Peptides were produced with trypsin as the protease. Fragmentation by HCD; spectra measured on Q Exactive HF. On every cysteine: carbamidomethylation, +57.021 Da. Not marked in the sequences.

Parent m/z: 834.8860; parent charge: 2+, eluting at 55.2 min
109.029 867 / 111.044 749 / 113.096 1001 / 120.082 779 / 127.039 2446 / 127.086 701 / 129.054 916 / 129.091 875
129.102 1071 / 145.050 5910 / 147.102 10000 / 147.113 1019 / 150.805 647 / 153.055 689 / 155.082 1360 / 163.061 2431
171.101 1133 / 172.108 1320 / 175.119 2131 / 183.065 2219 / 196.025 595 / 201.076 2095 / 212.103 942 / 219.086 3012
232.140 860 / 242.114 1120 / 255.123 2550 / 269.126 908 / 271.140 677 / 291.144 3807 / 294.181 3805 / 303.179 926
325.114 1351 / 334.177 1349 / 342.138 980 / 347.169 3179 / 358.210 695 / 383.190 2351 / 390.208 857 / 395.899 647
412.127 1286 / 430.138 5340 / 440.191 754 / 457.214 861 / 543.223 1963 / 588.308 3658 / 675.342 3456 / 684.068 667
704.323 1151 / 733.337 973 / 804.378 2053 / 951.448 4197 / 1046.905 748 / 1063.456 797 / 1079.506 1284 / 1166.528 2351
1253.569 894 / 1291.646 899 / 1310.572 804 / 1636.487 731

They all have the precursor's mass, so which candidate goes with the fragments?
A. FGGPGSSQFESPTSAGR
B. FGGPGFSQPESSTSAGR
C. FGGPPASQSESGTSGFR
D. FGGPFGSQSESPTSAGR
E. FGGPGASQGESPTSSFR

Result: A, FGGPGSSQFESPTSAGR. In terms of matched b and y ions, the counts are 13 for A, 7 for B, 3 for C, 9 for D and 4 for E.

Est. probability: 99%
Assignments: 951.448 y9; 588.308 y6; 675.342 y7; 1166.528 y11; 175.119 y1; 804.378 y8; 1079.506 y10; 704.323 y14 2+; 242.114 internal PGS; 212.103 internal GGP; 303.179 y3; 269.126 internal GGPG; 1253.569 y12; 232.140 y2; 390.208 y4; 1310.572 y13; 1063.456 b11-H2O; 120.082 immonium F